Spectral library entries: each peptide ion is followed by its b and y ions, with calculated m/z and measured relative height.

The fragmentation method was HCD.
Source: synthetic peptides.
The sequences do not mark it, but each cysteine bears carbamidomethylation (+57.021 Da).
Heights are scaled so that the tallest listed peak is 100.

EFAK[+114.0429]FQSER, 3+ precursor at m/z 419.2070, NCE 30
175.119 : 31% (y1)
196.100 : 1% (y3++)
260.130 : 1% (y4++)
277.118 : 3% (b2)
304.162 : 11% (y2)
333.664 : 4% (y5++)
391.194 : 100% (y3)
454.733 : 6% (y6++)
490.251 : 5% (y7++)
519.252 : 58% (y4)
666.321 : 52% (y5)
908.458 : 2% (y6)

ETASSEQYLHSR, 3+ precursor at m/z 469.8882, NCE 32
175.119 : 26% (y1)
200.109 : 7% (y3++)
231.098 : 9% (b2)
256.651 : 4% (y4++)
262.151 : 48% (y2)
338.182 : 8% (y5++)
399.210 : 99% (y3)
402.212 : 12% (y6++)
466.733 : 18% (y7++)
510.249 : 57% (y8++)
512.294 : 76% (y4)
553.765 : 56% (y9++)
589.283 : 17% (y10++)
675.357 : 100% (y5)
803.416 : 57% (y6)
932.458 : 21% (y7)
1019.490 : 11% (y8)
1106.522 : 5% (y9)

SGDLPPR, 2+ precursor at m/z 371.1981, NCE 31
145.061 : 32% (b2)
175.119 : 41% (y1)
241.658 : 1% (y4++)
260.088 : 73% (b3)
272.172 : 17% (y2)
369.224 : 100% (y3)
482.309 : 43% (y4)
597.336 : 15% (y5)
654.357 : 9% (y6)